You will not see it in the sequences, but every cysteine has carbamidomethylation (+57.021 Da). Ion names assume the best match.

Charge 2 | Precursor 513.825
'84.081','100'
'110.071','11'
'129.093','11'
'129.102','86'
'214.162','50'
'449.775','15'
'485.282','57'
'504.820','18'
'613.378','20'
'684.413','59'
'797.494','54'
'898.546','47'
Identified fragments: [(485.282, "y_4"), (613.378, "y_5 +K"), (684.413, "y_6 +A"), (797.494, "y_7 +L"), (898.546, "y_8 +T"), (449.775, "y_8²⁺"), (504.820, "precursor-H2O²⁺"), (84.081, "imm. K-NH3")]
Leading candidate: KTLAKPNVR, 99%
Modified residues: none
Calculated mass: 1025.6346 Da
Explained intensity: 70%
Bonds covered: 5 of 8
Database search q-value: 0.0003
Stretches of unproven order: P6-R9

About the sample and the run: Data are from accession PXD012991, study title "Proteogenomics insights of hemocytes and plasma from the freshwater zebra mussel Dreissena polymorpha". The sample was sourced from Dreissena polymorpha. Proteins run briefly into SDS-PAGE, excised as a single band, trypsin digested; peptides analysed by LC-MS/MS on a Q Exactive HF. Protease used: trypsin.